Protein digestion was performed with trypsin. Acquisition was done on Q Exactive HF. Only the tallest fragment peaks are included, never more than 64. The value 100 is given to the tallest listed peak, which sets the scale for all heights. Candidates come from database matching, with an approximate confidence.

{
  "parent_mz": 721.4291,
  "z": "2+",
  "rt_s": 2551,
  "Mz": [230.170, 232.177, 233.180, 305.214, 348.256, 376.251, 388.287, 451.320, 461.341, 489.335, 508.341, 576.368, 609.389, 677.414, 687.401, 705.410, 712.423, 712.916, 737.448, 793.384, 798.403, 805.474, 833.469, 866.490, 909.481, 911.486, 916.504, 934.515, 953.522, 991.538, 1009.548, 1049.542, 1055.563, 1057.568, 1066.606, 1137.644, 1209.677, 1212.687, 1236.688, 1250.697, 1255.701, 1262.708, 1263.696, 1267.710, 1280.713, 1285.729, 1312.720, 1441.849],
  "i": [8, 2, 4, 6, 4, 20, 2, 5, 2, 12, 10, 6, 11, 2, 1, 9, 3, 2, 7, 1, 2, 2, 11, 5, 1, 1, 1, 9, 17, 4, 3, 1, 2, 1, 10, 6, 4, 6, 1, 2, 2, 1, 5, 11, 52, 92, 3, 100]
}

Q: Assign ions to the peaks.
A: {"451.32": "y1+", "508.34": "y2+", "609.39": "y3+", "737.45": "y4+", "866.49": "y5+", "953.52": "y6+", "1066.61": "y7+", "376.25": "b1+", "489.34": "b2+", "576.37": "b3+", "705.41": "b4+", "833.47": "b5+", "934.52": "b6+", "991.54": "b7+", "687.40": "b4-H2O+", "916.50": "b6-H2O+", "348.26": "a1+", "461.34": "a2+", "677.41": "a4+", "805.47": "a5+", "712.42": "prec-H2O++", "712.92": "prec-NH3++", "1441.85": "prec+", "305.21": "tag ion"}

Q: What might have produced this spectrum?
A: (tmtpro)-AISEQTGK(tmtpro), 0.99

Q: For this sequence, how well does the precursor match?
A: The expected m/z is 721.4289, making the error +0.2 ppm.